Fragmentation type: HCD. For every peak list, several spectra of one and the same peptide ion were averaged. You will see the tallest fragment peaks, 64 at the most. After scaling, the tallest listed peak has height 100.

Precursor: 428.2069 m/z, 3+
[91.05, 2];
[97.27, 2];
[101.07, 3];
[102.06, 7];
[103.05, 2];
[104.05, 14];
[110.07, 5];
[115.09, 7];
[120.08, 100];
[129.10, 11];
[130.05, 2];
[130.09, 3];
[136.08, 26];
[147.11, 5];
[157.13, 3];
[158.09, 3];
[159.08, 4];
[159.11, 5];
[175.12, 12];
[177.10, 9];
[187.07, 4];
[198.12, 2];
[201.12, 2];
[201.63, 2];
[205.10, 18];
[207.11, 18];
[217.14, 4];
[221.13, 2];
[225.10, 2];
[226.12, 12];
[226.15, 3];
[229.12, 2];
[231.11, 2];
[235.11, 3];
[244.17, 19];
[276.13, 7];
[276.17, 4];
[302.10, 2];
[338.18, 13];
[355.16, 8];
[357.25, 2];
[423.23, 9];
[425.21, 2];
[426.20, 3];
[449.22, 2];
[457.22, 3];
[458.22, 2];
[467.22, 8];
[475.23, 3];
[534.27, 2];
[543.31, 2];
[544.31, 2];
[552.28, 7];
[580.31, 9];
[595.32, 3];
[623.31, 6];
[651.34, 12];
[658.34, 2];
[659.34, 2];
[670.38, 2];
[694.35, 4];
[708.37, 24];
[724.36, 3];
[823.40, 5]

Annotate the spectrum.
175.12	y1+
276.17	y2+
423.23	y3+
552.28	y4+
623.31	y5+
694.35	y6+
823.40	y7+
235.11	b2+
158.09	y1-NH3+
534.27	y4-H2O+
467.22	y8-H2O++
207.11	a2+
198.12	internal-PQ-CO
226.12	internal-PQ
355.16	internal-PQE
426.20	internal-PQEA
101.07	imm. Q
102.06	imm. E
120.08	imm. F
136.08	imm. Y

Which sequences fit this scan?
AYPQEAAEFTR - secure, 99%

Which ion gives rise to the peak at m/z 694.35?
The ion observed at m/z 694.35 is y6+. It represents the last 6 residues (AAEFTR), charge 1+.

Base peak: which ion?
m/z 120.08 is assigned as imm. F, that is, the immonium ion of phenylalanine.

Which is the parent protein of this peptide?
Transketolase 1 (tktA, P27302), residues 317 to 327.

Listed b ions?
b2.